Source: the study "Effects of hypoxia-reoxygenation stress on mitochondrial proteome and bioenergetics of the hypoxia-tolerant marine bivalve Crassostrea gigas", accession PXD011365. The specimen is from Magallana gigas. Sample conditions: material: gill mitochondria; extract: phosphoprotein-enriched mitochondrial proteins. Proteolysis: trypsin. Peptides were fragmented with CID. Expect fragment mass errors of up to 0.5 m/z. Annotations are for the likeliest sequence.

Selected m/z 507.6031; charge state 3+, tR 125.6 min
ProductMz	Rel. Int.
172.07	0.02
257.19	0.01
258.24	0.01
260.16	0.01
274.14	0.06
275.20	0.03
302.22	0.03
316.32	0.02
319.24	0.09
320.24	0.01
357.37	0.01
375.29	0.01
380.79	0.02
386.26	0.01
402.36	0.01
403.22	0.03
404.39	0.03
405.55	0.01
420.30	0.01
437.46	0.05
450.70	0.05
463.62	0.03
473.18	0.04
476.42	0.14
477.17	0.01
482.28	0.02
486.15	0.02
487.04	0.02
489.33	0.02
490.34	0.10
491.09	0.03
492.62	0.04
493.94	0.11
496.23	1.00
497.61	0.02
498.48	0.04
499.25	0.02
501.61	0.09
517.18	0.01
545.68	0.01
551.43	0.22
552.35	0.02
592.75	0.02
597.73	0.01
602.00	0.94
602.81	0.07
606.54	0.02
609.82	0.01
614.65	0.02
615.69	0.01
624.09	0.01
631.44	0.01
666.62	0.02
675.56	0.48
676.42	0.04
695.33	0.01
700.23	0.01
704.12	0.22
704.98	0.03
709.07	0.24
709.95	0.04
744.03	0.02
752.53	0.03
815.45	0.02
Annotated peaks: 602.00: y10²⁺; 675.56: y11²⁺; 551.43: y9²⁺; 704.12: y12²⁺; 493.94: y8²⁺; 501.61: parent-H2O³⁺; 319.24: b3; 404.39: y3; 403.22: b4-NH3; 172.07: b2; 405.55: y3 isotope
Peptide candidates: {"NGFTDLLEKVEQK": "near certain, 99%"}
Monoisotopic mass: 1519.7882 Da
Observed mass: 1519.787 Da